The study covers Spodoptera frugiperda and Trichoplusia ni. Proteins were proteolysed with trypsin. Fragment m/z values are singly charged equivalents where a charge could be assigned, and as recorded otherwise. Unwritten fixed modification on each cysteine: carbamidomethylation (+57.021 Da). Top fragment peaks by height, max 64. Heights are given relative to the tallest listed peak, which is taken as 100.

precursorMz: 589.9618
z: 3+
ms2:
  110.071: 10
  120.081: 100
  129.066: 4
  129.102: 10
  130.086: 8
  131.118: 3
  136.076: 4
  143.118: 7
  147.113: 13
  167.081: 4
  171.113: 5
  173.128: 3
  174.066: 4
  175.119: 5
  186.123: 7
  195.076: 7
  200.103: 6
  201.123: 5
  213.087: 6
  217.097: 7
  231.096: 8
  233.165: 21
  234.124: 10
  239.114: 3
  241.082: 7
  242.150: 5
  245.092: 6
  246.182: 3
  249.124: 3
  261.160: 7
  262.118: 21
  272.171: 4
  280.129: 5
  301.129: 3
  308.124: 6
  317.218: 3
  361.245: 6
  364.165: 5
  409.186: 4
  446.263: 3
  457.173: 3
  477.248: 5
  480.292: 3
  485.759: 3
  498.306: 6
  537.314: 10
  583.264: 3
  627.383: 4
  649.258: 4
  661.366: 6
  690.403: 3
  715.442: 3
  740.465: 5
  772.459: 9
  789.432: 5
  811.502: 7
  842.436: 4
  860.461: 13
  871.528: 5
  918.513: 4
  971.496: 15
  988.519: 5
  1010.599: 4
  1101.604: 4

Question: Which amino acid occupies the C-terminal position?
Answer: Lysine (K).

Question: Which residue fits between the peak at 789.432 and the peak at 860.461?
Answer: A difference of 71.029 is observed; it matches alanine (A), residue mass 71.037.

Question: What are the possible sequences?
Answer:
1. EEFNFLQAQYHTLK [99%]

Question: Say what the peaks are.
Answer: 110.071 (Imm-H) | 120.081 (Imm-F) | 129.102 (y1-H2O) | 130.086 (y1-NH3) | 136.076 (Imm-Y) | 147.113 (y1) | 200.103 (internal QA) | 231.096 (a2) | 233.165 (internal FL-CO) | 234.124 (internal FN-CO) | 239.114 (internal HT) | 241.082 (b2-H2O) | 242.150 (internal LQ) | 261.160 (internal FL) | 262.118 (internal FN) | 301.129 (internal YH) | 361.245 (y3) | 409.186 (internal FNF) | 480.292 (y4-H2O) | 485.759 (y8-H2O²⁺) | 498.306 (y4) | 649.258 (b5-H2O) | 661.366 (y5) | 789.432 (y6) | 860.461 (y7) | 971.496 (y8-NH3) | 988.519 (y8) | 1101.604 (y9)

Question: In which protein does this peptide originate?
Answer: Protein groucho isoform X1 (LOC118274399, A0A9R0E9Y5, Spodoptera frugiperda), residues 36 to 49; number of other genes with the same peptide: 2.

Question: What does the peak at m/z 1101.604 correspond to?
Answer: m/z 1101.604 is assigned as y9, that is, the last 9 residues (LQAQYHTLK), charge 1+.

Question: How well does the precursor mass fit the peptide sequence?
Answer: Theoretical m/z = 589.9615, thus error = +0.4 ppm.

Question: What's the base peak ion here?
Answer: The peak at m/z 120.081 is assigned to Imm-F, which represents the immonium ion of phenylalanine.